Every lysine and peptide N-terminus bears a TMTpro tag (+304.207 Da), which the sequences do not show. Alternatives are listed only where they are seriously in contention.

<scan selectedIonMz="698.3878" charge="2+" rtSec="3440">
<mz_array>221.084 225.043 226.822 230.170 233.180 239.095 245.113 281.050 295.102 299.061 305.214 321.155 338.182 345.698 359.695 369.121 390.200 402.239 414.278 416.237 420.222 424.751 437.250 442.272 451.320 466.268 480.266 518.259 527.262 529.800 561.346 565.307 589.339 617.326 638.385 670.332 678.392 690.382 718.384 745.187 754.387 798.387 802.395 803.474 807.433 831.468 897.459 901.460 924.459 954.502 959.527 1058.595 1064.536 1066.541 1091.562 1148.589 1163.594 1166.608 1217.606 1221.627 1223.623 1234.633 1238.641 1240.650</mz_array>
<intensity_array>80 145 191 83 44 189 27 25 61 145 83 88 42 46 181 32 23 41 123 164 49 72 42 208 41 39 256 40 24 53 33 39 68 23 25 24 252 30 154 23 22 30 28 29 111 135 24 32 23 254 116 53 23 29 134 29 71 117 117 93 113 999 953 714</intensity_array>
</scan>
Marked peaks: 338.182 = y2 +YR | 437.250 = y3 +V | 565.307 = y4 +Q | 678.392 = y5 +L | 807.433 = y6 +E | 954.502 = y7 +F | 442.272 = b1 +H | 589.339 = b2 +F | 718.384 = b3 +E | 831.468 = b4 +L | 416.237 = b4++ | 959.527 = b5 +Q | 480.266 = b5++ | 1058.595 = b6 +V | 529.800 = b6++ | 321.155 = y2-NH3 | 420.222 = y3-NH3 | 414.278 = a1 | 561.346 = a2 | 690.382 = a3 | 803.474 = a4 | 390.200 = int FEL | 518.259 = int FELQ | 305.214 = cleaved tag
Leading candidate: HFELQVYR
Match probability: 99%
Formula: C59[13C]7H99N15[15N]2O16
Mass error: -1.5 ppm
Matched intensity: 32%
Cleavages seen: 6 of 7
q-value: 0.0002
Source protein: ATP synthase gamma chain (atpG, Q6MGM6)
Observed mass: 1394.761 Da
Order not fixed by the main ion series: Y7-R8

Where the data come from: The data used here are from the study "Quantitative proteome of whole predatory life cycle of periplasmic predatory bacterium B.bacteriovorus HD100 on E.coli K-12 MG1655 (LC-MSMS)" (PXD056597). This sample is of Bdellovibrio bacteriovorus HD100 origin. Experimental condition: strain: HD100 and K-12 MG1655; material: cell pellet; genotype: wild type; medium: Ca/HEPES buffer. Protein cleavage by trypsin. Acquired on Orbitrap Fusion Lumos.